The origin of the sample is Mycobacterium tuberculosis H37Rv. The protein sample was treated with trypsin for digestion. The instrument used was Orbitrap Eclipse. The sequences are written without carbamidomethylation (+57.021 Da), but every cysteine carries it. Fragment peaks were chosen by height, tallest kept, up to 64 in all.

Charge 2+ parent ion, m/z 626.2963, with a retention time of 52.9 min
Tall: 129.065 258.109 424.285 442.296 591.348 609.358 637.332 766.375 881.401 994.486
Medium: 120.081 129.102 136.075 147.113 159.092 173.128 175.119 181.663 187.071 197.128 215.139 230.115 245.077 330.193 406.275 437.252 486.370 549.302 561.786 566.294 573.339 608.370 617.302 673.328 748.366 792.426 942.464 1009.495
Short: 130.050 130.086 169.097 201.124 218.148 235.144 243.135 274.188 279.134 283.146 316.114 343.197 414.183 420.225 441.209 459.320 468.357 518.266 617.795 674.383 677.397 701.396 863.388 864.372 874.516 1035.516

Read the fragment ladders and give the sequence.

In neutral form, the 2+ precursor at m/z 626.2963 has a mass of 1250.578 Da.

y series, reading in from the C-terminus, initial value water plus a proton (19.018):
y1 175.119: +156.101 = R
y2 274.188: +99.069 = V
y3 437.252: +163.064 = Y
y4 566.294: +129.042 = E
y5 637.332: +71.038 = A
y6 766.375: +129.043 = E
y7 881.401: +115.026 = D
y8 994.486: +113.085 = L/I
Last y -> MH+ (whole peptide): 257.10 = a gap (could be A + W, or C(+57.02) + P, or E + Q, in either order)

The b-ion series, read from the N-terminus, with a start of 1.007 (one proton):
b(n) 129.065: +128.058 = a gap (could be Q, or A + G, in either order)
b(n) 258.109: +129.044 = E

From these steps alone: (128.058 Da)ELDEAEYVR. Leu and Ile weigh the same, so both are written L.

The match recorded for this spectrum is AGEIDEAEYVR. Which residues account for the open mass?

AG accounts for the 128.058 gap (calc. 128.059).
Whole peptide: calculated 1250.578 Da, measured 1250.578.

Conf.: firm
Fragment assignments: {"b_2": 129.065, "Y immonium": 136.075, "y_1": 175.119, "int GE": 187.071, "int EI-CO": 215.139, "a_3": 230.115, "int EI": 243.135, "int DE": 245.077, "b_3": 258.109, "y_2": 274.188, "int DEA": 316.114, "y_3-NH3": 420.225, "y_3": 437.252, "y_7++": 441.209, "y_4": 566.294, "y_5": 637.332, "y_6-H2O": 748.366, "y_6": 766.375, "y_7-H2O": 863.388, "y_7-NH3": 864.372, "y_7": 881.401, "y_8": 994.486}